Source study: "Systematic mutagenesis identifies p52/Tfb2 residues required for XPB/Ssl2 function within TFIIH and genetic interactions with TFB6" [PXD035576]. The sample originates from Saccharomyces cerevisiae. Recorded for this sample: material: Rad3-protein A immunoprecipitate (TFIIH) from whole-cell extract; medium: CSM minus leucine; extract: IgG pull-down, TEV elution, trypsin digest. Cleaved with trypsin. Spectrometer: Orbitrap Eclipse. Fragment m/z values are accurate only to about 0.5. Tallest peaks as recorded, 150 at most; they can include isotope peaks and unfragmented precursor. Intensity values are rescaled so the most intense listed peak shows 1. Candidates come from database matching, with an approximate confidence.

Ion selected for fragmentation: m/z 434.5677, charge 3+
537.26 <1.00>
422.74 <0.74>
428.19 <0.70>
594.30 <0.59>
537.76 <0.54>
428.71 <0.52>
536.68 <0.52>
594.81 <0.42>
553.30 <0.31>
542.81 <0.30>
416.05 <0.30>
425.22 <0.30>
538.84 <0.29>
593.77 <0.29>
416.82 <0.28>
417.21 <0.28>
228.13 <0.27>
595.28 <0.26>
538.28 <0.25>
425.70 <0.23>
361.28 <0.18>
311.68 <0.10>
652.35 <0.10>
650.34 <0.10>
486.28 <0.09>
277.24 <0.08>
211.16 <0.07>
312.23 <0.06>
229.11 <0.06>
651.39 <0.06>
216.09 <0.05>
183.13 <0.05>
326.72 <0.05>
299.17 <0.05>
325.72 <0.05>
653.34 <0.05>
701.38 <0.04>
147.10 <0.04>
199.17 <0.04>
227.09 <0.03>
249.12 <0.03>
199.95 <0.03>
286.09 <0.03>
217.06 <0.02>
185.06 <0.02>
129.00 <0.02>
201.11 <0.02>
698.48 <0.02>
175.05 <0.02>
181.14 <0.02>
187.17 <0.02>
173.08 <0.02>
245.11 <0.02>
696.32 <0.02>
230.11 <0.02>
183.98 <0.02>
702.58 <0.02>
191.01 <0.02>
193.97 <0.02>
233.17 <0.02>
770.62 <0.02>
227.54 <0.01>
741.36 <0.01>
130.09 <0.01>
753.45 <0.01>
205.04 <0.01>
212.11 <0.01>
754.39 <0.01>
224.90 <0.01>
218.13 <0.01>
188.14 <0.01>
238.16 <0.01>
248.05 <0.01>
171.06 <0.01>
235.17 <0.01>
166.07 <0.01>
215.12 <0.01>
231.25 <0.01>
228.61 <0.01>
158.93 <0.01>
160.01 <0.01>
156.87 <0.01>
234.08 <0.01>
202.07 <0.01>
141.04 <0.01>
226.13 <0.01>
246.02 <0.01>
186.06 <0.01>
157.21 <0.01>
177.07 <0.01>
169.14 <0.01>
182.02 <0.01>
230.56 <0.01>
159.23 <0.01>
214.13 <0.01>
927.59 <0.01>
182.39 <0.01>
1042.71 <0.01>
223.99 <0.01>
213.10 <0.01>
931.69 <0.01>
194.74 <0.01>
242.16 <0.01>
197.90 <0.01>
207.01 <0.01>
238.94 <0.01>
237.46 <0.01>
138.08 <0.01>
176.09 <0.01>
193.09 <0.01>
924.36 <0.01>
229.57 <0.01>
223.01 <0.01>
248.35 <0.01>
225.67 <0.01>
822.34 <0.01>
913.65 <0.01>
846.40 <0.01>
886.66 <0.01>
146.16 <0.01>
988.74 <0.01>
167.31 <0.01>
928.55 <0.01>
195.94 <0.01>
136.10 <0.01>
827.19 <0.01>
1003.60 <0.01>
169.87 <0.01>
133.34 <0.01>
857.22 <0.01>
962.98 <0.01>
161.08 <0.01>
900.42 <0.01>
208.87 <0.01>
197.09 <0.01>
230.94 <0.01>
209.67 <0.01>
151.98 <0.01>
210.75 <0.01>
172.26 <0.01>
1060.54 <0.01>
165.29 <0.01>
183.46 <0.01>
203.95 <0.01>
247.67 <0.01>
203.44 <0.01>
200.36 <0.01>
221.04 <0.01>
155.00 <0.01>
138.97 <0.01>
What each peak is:
147.10,y1
277.24,y4^2+
299.17,b3
325.72,b6^2+
326.72,y5^2+
486.28,b5-17
553.30,y4
594.81,y10^2+
650.34,b6
652.35,y5
653.34,y5 isotope
Proposed peptide: LKGFGFVNYEK
P(correct): 98%
Competing matches: none in contention
Modified residues: none | Chemical formula: C63H92N14O16 | Intensity explained: 12% | Cleavages seen: 5 of 10 | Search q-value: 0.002 | Protein match: Polyadenylate-binding protein, cytoplasmic and nuclear (PAB1, P04147) | Taxon: Saccharomyces cerevisiae | Observed mass: 1300.681 Da